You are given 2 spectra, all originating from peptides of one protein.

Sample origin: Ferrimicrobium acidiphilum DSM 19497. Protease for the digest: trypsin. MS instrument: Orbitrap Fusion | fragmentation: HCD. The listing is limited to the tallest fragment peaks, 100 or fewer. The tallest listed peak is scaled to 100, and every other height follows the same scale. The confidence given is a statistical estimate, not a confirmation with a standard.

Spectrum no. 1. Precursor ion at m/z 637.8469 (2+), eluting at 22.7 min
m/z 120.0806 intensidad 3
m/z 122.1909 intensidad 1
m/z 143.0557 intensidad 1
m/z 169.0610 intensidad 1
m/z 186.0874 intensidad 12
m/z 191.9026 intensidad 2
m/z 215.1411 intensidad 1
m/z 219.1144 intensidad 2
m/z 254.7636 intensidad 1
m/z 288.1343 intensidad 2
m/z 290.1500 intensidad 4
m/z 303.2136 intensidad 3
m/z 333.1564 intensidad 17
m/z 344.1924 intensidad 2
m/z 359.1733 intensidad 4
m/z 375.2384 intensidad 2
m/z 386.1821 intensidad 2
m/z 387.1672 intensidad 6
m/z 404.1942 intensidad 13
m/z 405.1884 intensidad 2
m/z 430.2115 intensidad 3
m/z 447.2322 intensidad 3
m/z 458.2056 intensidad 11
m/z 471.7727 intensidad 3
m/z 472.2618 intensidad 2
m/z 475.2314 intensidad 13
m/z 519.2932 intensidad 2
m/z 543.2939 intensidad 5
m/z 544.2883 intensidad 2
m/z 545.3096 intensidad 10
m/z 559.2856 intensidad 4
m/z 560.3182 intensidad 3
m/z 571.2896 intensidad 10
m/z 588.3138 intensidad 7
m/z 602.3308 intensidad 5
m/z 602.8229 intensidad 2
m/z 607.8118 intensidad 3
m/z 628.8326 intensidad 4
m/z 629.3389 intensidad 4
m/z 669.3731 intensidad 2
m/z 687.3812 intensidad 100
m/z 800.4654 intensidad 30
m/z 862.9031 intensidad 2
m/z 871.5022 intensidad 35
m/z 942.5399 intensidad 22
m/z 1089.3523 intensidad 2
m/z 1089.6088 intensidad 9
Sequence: ANFAALPATDRK (prob. 0.99)
Labelled peaks: y2 = 303.2136, y4 = 519.2932, y6 = 687.3812, y6²⁺ = 344.1924, y7 = 800.4654, y8 = 871.5022, y9 = 942.5399, y9²⁺ = 471.7727, y10 = 1089.6088, y10²⁺ = 545.3096, y11²⁺ = 602.3308, b2 = 186.0874, b3 = 333.1564, b4 = 404.1942, b5 = 475.2314, b6 = 588.3138, y6-H2O = 669.3731, b2-NH3 = 169.0610, b4-H2O = 386.1821, b4-NH3 = 387.1672, b5-NH3 = 458.2056, b6-NH3 = 571.2896, a6 = 560.3182, precursor-NH3²⁺ = 629.3389, int FA = 219.1144, int FAA = 290.1500, F immonium = 120.0806

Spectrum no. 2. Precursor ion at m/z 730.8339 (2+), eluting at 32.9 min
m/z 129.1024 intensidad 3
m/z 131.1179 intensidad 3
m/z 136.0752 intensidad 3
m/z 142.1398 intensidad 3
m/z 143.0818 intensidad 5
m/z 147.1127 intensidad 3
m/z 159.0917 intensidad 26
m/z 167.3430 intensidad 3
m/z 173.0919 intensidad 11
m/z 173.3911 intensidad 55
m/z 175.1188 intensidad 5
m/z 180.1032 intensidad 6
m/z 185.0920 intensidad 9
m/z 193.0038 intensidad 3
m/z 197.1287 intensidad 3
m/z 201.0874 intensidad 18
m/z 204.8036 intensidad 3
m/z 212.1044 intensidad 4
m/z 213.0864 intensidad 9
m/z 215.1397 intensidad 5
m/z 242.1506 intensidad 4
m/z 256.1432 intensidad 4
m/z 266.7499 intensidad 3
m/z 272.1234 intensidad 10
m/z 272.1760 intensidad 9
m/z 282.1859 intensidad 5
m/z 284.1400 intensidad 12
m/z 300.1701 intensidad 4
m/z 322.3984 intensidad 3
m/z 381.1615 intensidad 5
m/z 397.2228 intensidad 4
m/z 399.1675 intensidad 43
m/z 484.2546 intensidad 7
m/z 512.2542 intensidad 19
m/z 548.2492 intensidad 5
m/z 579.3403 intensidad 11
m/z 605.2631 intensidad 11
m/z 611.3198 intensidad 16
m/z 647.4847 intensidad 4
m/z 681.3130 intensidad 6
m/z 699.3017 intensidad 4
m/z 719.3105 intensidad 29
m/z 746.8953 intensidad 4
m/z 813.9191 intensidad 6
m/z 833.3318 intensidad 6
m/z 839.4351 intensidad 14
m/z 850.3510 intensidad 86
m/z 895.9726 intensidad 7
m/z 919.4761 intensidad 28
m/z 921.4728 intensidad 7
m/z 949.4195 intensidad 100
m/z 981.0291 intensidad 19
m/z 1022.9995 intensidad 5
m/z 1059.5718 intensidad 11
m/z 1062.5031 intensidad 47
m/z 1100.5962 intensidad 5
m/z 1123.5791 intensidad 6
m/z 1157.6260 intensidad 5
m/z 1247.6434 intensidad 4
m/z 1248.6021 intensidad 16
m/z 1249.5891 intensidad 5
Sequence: DPWLVMNGNSGDR (prob. 0.99)
Labelled peaks: y1 = 175.1188, y5 = 548.2492, y6 = 605.2631, y7 = 719.3105, y8 = 850.3510, y9 = 949.4195, y10 = 1062.5031, y11 = 1248.6021, b2 = 213.0864, b3 = 399.1675, b4 = 512.2542, b5 = 611.3198, y8-NH3 = 833.3318, b3-H2O = 381.1615, a2 = 185.0920, a4 = 484.2546, int PW-CO = 256.1432, int WL-CO = 272.1760, int PW = 284.1400, int WL = 300.1701, int PWL = 397.2228, W immonium = 159.0917

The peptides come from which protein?
Acyl-homoserine lactone acylase QuiP (quiP, A0A0D8FX35).

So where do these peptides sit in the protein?
ANFAALPATDRK (140-151), DPWLVMNGNSGDR (486-498).

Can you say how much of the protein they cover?
Of 821 residues, they cover 25 (3%).